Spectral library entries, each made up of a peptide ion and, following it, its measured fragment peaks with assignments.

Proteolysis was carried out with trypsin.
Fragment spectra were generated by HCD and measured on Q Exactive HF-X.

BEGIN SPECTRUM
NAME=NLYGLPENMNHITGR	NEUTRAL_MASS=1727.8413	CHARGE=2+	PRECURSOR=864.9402
      m/z    height     label
=============================
  120.083      1765
  129.104       318
  129.837       272
  136.078      1194    imm(Y)
  175.122       302        y1
  200.142      2433        a2
  201.126       297
  215.142       396 internal-IT
  216.854       371
  228.138      2076        b2
  243.137       762
  268.206       916
  285.160       406
  296.201      1855
  300.934       615
  309.185     10000
  309.227       274
  333.195       767        y3
  334.182       358 internal-LYG
  362.173       424
  372.181       811
  391.203      1270        b3
  398.243       276
  411.230       543
  418.346       295
  431.196       484    b4-NH3
  446.276       329        y4
  448.225      2537        b4
  459.274       331
  469.219       389
  506.282       331
  516.292       557
  533.314       806        a5
  542.271       804
  544.280       312    b5-NH3
  556.251       653
  560.283       248
  561.312       712        b5
  583.341       255        y5
  584.788      2333     y10^2
  588.273       347
  629.307       814
  641.328       438     y11^2
  669.841       443     y12^2
  687.348      3093
  689.405       339
  697.383       308        y6
  742.376       267 y13-H2O^2
  742.859       286 y13-NH3^2
  751.377       922     y13^2
  760.401      3396
  821.429       478
  847.412       637
  856.436       367
  901.488       982
  926.575       275
  942.476       566        y8
 1151.540       347   y10-NH3
 1168.266       271
 1168.568      7607       y10
 1338.673      1378       y12
 1420.692       295
 1501.746       535       y13
 1502.728       302
END SPECTRUM
Probability: 0.99

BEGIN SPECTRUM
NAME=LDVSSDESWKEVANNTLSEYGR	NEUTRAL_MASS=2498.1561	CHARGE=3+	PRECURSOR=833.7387
      m/z    height     label
=============================
  120.083       781
  129.104      1742
  136.078      1019    imm(Y)
  147.115       856
  159.094       687    imm(W)
  175.121       957        y1
  183.116      3315
  183.152      2583
  187.111      1362
  201.126      2300        a2
  211.147      3965
  229.122      6206        b2
  232.144       867        y2
  254.153      2952
  296.236       685
  300.944       899
  323.214       659
  324.233      1960
  328.192      1936        b3
  351.208      4724
  395.211      1698        y3
  415.225       901        b4
  436.298      2385
  453.277      2729
  464.293      8857
  524.251      1047        y4
  533.303      1379
  549.385      1003
  577.378      2102
  611.287      5225        y5
  634.350      2075
  698.901       817
  706.423      1017
  707.903     10000
  724.373      3574        y6
  733.428      1146
  740.884       781     y13^2
  763.452       859
  776.435      1077
  825.422      2744        y7
  877.440       760     y15^2
  889.530       878
  905.512      1494
  939.467      1656        y8
  962.529      8301
  999.477      1141     y17^2
 1035.490       811
 1042.993      2087     y18^2
 1053.513      1757        y9
 1073.563       936
 1077.507       665 y19-H2O^2
 1077.998      1204 y19-NH3^2
 1086.513      3987     y19^2
 1091.573      9868
 1124.547      2700       y10
 1127.531       653 y20-NH3^2
 1136.050      1554     y20^2
 1193.566       984     y21^2
 1204.656      4426
 1223.625      1260       y11
 1276.578       829       b11
 1317.742      1070
 1352.665      1086       y12
 1414.795      1642
END SPECTRUM
Probability: 0.99

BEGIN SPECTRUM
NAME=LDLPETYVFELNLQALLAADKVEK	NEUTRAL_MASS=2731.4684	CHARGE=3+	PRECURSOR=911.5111
      m/z    height     label
=============================
  129.104      1628    y1-H2O
  136.077      3196    imm(Y)
  141.068      1421
  147.115      1880        y1
  173.095      1442
  199.110      2086
  201.126      1926        a2
  212.105      3337
  227.106      4883
  228.137      1383
  229.121      9072        b2
  265.123      1359
  300.931      4741
  302.118      2039
  310.144      1340 internal-PET-H2O
  328.154      4207 internal-PET
  331.167      1857
  342.208      3064        b3
  355.213      1295
  375.137      1346
  418.993      1282
  491.221      2355 internal-PETY
  503.324      1624        y4
  562.290      1259
  590.295      2900
  689.390      2112        y6
  703.360      1487
  711.403      2397
  760.429      5952        y7
  763.462      1353     y14^2
  791.769      1577
  797.773      4988     y21^3
  798.449      3716
  812.397      2275
  827.983      2098     y15^2
  835.468      2034     y22^3
  866.410      1672
  873.517      3760        y8
  897.984      2308
  901.514      2654     y16^2
  902.023      4075 y16^2 M+1
  925.476      1329
  926.487      1719
  951.059      3389     y17^2
  979.493      1514
  986.602      2218        y9
 1032.590      3054     y18^2
 1033.073      2710
 1046.576      2122
 1057.639      2661       y10
 1083.118      3132     y19^2
 1088.545      1544
 1089.557      2673
 1117.620      1558
 1147.630      1313     y20^2
 1185.697      1578       y11
 1187.655      1443 y21-NH3^2
 1196.174      6694     y21^2
 1196.660     10000
 1217.586      1379
 1218.588      2179
 1331.688      1310
 1332.672      1499
 1412.801      1569
END SPECTRUM
Probability: 0.99

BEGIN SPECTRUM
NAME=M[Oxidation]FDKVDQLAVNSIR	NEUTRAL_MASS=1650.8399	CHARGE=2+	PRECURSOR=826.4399
      m/z    height     label
=============================
  112.837       327
  120.082       407    imm(F)
  129.104      2108
  133.045       308
  143.120       287
  147.115       366
  175.122      2042        y1
  203.121       621
  226.122       786
  231.117       516  b2-CH4SO
  242.154       305 internal-QL
  244.133      1438 internal-DK
  267.120      2263        a2
  288.207       412        y2
  295.115      2397        b2
  343.203       285 internal-DKV
  346.144       679  b3-CH4SO
  375.244       751        y3
  401.186       352
  410.144      2466        b3
  429.182       311
  472.262       318    y4-NH3
  474.241       648  b4-CH4SO
  489.285      2291        y4
  520.232       404    b4-H2O
  538.238      1193        b4
  555.302       584
  573.312      1756  b5-CH4SO
  576.368       381
  588.356      1762        y5
  609.315       560        a5
  619.297       570    b5-H2O
  621.871      2305     y11^2
  637.310      2275        b5
  659.393      3469        y6
  679.386      1887     y12^2
  688.338       790  b6-CH4SO
  752.338      1221        b6
  752.922       613     y13^2
  757.911       272
  772.480      2299        y7
  780.929       711
  785.435       654
  785.927      1566
  794.439     10000 parent-CH4SO^2
  809.406       258
  816.402       305  b7-CH4SO
  817.433      1443 parent-H2O^2
  817.930      1937 parent-NH3^2
  880.404       411        b7
  883.513       350    y8-NH3
  900.540      3319        y8
  929.482       389  b8-CH4SO
  993.478       457        b8
  998.538       314    y9-NH3
 1000.523       247  b9-CH4SO
 1015.567      8311        y9
 1064.526       264        b9
 1066.515       524
 1099.585       326
 1114.636      5076       y10
 1163.610       364
 1242.733      1105       y11
 1357.761      1250       y12
END SPECTRUM
Probability: 0.99

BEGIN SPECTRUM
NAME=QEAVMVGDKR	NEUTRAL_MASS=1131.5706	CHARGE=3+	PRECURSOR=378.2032
      m/z    height     label
=============================
  101.073      1037        a1
  102.057       662    imm(E)
  104.055      4456    imm(M)
  110.073      2025
  120.083      1254
  129.068      1038
  129.104      6421
  130.052       634
  130.088       980
  136.078      1421
  143.120      3530 internal-AV-CO
  147.115      1636
  155.121       494
  167.084      1049
  171.115      1263 internal-AV
  175.122      3950        y1
  185.168       951
  187.111      1165
  195.079      1609
  203.124      3826 internal-VM-CO
  207.115       676
  213.090      1776
  216.138       805
  217.777       939
  223.111      1019
  230.118       865        a2
  231.120      1398 internal-VM
  238.138      1490      y4^2
  241.085      1349    b2-NH3
  272.175       659
  287.673      2803      y5^2
  300.926      2141
  302.158      1072 internal-AVM
  302.949       614
  303.218     10000        y2
  306.479       552
  307.147       612
  311.141      1027    b3-H2O
  318.952      1630
  329.153       598        b3
  353.192      3154      y6^2
  365.188       709
  372.202      2939 parent-H2O^3
  372.530      2045 parent-NH3^3
  375.241      1508
  382.216       907
  383.196       712
  402.730      1487      y7^2
  410.208      4058    b4-H2O
  411.201       976
  418.558       635
  418.643       958
  428.219       513        b4
  438.246      1431      y8^2
  460.743       858
  475.270      8633        y4
  494.270       493
  502.782       721
  510.272      1552
  513.251       518
  541.251      2371    b5-H2O
  574.340      5181        y5
  635.354       541
  705.372      4326        y6
END SPECTRUM
Probability: 0.99

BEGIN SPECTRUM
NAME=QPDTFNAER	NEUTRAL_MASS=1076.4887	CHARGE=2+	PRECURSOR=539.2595
      m/z    height     label
=============================
  101.073       909        a1
  102.057      1886    imm(E)
  110.073      1340
  120.083      3770    imm(F)
  127.088       909
  129.068       668
  129.104      7656
  130.052      1072
  130.088      1227
  131.083      1219
  136.064      1407
  136.077      2808
  141.104       713
  147.115      2325
  155.083      1238
  159.079      1240
  169.063       914
  171.079       653
  173.131       720
  175.122      2451        y1
  181.099       809
  186.090      1142
  186.127      1033
  189.090      1792
  191.120       903
  201.127      1256
  204.137       671
  208.111      1142    b2-H2O
  209.095      1926    b2-NH3
  218.027       702
  219.115       823
  226.122      1083        b2
  229.122      1045
  250.121      1893
  254.154       870
  278.116       726
  282.149       729
  298.107      1836
  300.922       853
  323.138      1349    b3-H2O
  369.145      1393
  375.202       969        y3
  407.163      1365
  425.176      1377    b4-NH3
  473.240      1305
  489.248      3486        y4
  505.243      2808
  506.238       865
  508.761       891
  509.267       891
  511.346      1935
  530.254     10000 parent-H2O^2
  541.263       861
  546.302      1010
  593.301      2010
  596.311       993
  636.315      1765        y5
  650.296       876
  667.346      1266
  704.333      1360
  722.350       837
  737.366      1127        y6
  778.381       845
  852.392      1942        y7
END SPECTRUM
Probability: 0.99